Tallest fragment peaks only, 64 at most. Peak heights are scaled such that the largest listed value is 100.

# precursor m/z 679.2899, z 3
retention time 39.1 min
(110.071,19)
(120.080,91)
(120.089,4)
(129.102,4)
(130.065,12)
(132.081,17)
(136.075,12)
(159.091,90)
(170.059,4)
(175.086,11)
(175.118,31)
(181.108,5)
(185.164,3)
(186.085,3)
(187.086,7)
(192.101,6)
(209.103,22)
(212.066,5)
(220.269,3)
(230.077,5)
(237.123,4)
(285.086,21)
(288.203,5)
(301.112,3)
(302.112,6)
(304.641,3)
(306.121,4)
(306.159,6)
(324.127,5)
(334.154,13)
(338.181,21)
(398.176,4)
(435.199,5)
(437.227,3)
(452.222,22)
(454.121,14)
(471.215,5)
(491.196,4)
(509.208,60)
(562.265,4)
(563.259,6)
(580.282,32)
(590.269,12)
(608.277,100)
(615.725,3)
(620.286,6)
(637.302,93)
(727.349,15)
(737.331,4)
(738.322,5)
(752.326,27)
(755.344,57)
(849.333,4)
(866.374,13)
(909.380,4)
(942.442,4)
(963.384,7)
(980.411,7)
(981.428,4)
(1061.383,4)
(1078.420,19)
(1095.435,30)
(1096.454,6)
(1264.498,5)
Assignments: 175.118 (y1 +R) | 338.181 (y2 +Y) | 452.222 (y3 +N) | 580.282 (y4 +Q) | 637.302 (y5 +G) | 752.326 (y6 +D) | 866.374 (y7 +N) | 980.411 (y8 +N) | 1095.435 (y9 +D) | 209.103 (b2 +HA) | 324.127 (b3 +N[+0.9840]) | 509.208 (b5 +GQ) | 608.277 (b6 +V) | 304.641 (b6^2+) | 755.344 (b7 +F) | 471.215 (b8^2+ +W) | 435.199 (y3-NH3) | 563.259 (y4-NH3) | 963.384 (y8-NH3) | 1078.420 (y9-NH3) | 1264.498 (y10-NH3) | 306.121 (b3-H2O) | 491.196 (b5-H2O) | 590.269 (b6-H2O) | 737.331 (b7-H2O) | 738.322 (b7-NH3) | 181.108 (a2) | 727.349 (a7) | 186.085 (internal GQ) | 230.077 (internal DN) | 301.112 (internal N[+0.9840]GQ) | 302.112 (internal WD) | 306.159 (internal FW-CO) | 334.154 (internal FW) | 110.071 (imm(H)) | 120.080 (imm(F)) | 136.075 (imm(Y)) | 159.091 (imm(W))
Peptide candidates:
* HAN[+0.9840]GQVFWDNNDGQNYR, 98%
Chemical formula: C87H118N28O30
Calculated mass: 2034.8569 Da
Bond coverage: 14 of 16
Protein: Protein phosphatase 1 regulatory subunit 3C (PPP1R3C, Q9UQK1)
Protein's organism: Homo sapiens
Measured neutral mass: 2034.848 Da
Order taken from the database: H1-A2, G4-Q5

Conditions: Sample from Homo sapiens. Precursor fragmentation: HCD.